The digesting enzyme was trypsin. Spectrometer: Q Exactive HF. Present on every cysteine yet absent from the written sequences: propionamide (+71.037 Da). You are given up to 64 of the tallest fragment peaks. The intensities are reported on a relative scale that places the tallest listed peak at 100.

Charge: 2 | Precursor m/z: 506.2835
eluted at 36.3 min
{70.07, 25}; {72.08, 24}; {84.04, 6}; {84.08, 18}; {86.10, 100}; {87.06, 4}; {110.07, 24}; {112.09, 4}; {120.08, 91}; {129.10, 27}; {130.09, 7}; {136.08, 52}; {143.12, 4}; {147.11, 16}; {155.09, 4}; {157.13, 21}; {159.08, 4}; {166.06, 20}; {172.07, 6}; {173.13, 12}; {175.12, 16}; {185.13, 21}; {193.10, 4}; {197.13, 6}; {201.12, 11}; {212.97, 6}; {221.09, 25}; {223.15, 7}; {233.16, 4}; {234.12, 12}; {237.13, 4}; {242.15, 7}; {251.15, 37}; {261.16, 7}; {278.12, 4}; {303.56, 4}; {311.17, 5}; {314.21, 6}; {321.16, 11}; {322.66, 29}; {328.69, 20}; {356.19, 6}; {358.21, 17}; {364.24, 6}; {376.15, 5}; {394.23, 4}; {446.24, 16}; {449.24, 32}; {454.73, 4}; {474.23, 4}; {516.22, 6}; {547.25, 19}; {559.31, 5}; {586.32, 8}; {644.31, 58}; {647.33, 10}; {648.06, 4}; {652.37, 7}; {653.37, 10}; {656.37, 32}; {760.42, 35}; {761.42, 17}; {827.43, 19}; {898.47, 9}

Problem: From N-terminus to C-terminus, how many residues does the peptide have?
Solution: 10 residues.

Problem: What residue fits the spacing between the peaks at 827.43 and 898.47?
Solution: Here the gap is 71.04, a match for alanine (A) with its residue mass of 71.04.

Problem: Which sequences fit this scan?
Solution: IAGNPLGVDR [99%]

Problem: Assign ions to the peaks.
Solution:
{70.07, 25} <imm. P>; {72.08, 24} <imm. V>; {84.04, 6} <none>; {84.08, 18} <none>; {86.10, 100} <imm. L/I>; {87.06, 4} <imm. N>; {110.07, 24} <none>; {112.09, 4} <imm. R-NH3>; {120.08, 91} <none>; {129.10, 27} <none>; {130.09, 7} <none>; {136.08, 52} <none>; {143.12, 4} <none>; {147.11, 16} <none>; {155.09, 4} <none>; {157.13, 21} <a2>; {159.08, 4} <none>; {166.06, 20} <none>; {172.07, 6} <none>; {173.13, 12} <none>; {175.12, 16} <y1>; {185.13, 21} <b2>; {193.10, 4} <none>; {197.13, 6} <none>; {201.12, 11} <none>; {212.97, 6} <none>; {221.09, 25} <none>; {223.15, 7} <none>; {233.16, 4} <none>; {234.12, 12} <none>; {237.13, 4} <none>; {242.15, 7} <b3>; {251.15, 37} <none>; {261.16, 7} <none>; {278.12, 4} <none>; {303.56, 4} <none>; {311.17, 5} <none>; {314.21, 6} <none>; {321.16, 11} <none>; {322.66, 29} <none>; {328.69, 20} <y6^2>; {356.19, 6} <b4>; {358.21, 17} <none>; {364.24, 6} <none>; {376.15, 5} <none>; {394.23, 4} <none>; {446.24, 16} <y4>; {449.24, 32} <none>; {454.73, 4} <none>; {474.23, 4} <none>; {516.22, 6} <none>; {547.25, 19} <none>; {559.31, 5} <y5>; {586.32, 8} <none>; {644.31, 58} <none>; {647.33, 10} <none>; {648.06, 4} <none>; {652.37, 7} <none>; {653.37, 10} <none>; {656.37, 32} <y6>; {760.42, 35} <none>; {761.42, 17} <none>; {827.43, 19} <y8>; {898.47, 9} <y9>

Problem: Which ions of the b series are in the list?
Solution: b2, b3 and b4.

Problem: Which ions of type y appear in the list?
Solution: y1, y4, y5, y6, y8 and y9.